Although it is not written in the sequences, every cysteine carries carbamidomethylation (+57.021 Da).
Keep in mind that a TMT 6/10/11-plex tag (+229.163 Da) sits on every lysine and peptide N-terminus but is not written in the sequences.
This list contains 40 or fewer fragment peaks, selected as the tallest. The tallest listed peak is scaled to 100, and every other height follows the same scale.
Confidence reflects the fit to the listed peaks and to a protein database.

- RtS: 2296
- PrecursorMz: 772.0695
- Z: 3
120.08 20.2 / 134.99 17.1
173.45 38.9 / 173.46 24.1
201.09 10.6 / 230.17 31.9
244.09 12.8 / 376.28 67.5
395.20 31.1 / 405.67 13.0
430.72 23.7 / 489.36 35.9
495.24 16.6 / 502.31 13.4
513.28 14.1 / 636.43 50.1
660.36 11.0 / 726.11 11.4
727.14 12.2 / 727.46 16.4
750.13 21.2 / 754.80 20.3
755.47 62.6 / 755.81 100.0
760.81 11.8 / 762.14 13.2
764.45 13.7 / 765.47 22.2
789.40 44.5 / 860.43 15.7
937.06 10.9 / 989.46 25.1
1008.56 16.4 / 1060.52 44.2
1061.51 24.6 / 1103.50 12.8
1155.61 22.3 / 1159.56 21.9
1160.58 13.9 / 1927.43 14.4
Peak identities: y1 +K 376.28, y2 +I 489.36, y3 +F 636.43, y4 +E 765.47, y6 +DQ 1008.56, y7 +F 1155.61, b3 +APD 513.28, b4 +F 660.36, b5 +E 789.40, b6 +A 860.43, b7 +E 989.46, b8 +A 1060.52, b9 +V 1159.56, int(EA) 201.09, F immonium 120.08, tag ion 230.17
Top hit: APDFEAEAVFDQEFIK [0.99]
Elemental formula: C102[13C]8H162N20[15N]2O32; Calculated mass: 2313.1935 Da; Precursor error: -2.9 ppm; Matched intensity: 45%; Backbone bonds with an ion: 12 of 15; Neutral mass: 2313.187 Da; Order taken from the database: A1-D3, D11-Q12

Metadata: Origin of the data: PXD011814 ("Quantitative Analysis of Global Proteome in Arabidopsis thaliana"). Taxon: Arabidopsis thaliana. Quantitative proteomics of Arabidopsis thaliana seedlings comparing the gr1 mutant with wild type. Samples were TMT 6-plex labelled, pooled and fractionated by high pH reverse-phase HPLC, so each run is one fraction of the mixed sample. The protein sample was treated with trypsin for digestion. Instrument = Q Exactive; fragmentation = HCD.